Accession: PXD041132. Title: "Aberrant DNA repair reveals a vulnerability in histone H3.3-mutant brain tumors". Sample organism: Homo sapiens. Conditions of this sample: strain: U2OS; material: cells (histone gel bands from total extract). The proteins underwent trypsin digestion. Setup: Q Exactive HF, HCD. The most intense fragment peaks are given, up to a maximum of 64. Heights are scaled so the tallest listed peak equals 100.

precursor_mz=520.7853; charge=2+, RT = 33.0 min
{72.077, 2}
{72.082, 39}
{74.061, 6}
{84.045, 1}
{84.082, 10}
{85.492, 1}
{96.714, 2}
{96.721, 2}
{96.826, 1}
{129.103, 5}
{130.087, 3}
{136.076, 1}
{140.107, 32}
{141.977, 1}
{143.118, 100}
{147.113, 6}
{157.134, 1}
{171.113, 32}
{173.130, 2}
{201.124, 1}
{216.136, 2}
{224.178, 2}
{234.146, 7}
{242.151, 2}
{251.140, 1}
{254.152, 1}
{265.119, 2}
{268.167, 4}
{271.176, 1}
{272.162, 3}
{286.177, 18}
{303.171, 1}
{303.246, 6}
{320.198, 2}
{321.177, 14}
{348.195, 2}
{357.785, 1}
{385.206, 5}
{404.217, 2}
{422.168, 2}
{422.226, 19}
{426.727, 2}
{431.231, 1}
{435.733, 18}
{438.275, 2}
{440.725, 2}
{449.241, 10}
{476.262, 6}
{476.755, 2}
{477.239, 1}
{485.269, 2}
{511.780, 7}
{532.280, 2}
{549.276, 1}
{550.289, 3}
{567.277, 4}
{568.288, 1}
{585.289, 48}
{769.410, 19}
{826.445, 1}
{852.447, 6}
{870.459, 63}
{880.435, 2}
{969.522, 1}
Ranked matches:
#1 AVTK(+56.03)YTSSK (strong, 90%)
Modified residues: propionylation on K4; Formula: C46H77N11O16; Share of listed intensity explained: 87%; Bond coverage: 8 of 8; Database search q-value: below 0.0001; Neutral mass: 1039.556 Da; Order not shown by the fragments: none
Assignments: 72.082 (V immonium), 74.061 (T immonium), 84.082 (K-NH3 immonium), 129.103 (y1-H2O), 130.087 (y1-NH3), 136.076 (Y immonium), 143.118 (a2), 147.113 (y1), 171.113 (b2), 173.130 (int VT-CO), 201.124 (int VT), 216.136 (y2-H2O), 234.146 (y2), 254.152 (b3-H2O), 265.119 (int YT), 268.167 (int TK(+56.03)-H2O), 272.162 (b3), 286.177 (int TK(+56.03)), 303.171 (y3-H2O), 320.198 (int K(+56.03)Y-CO), 321.177 (y3), 348.195 (int K(+56.03)Y), 385.206 (y6++), 404.217 (b7++), 422.226 (y4), 426.727 (y7-H2O++), 431.231 (int TK(+56.03)Y-H2O), 435.733 (y7++), 438.275 (b4-H2O), 449.241 (int TK(+56.03)Y), 476.262 (y8-H2O++), 476.755 (y8-NH3++), 485.269 (y8++), 511.780 (p-H2O++), 550.289 (int TK(+56.03)YT), 567.277 (y5-H2O), 585.289 (y5), 769.410 (y6), 852.447 (y7-H2O), 870.459 (y7), 969.522 (y8)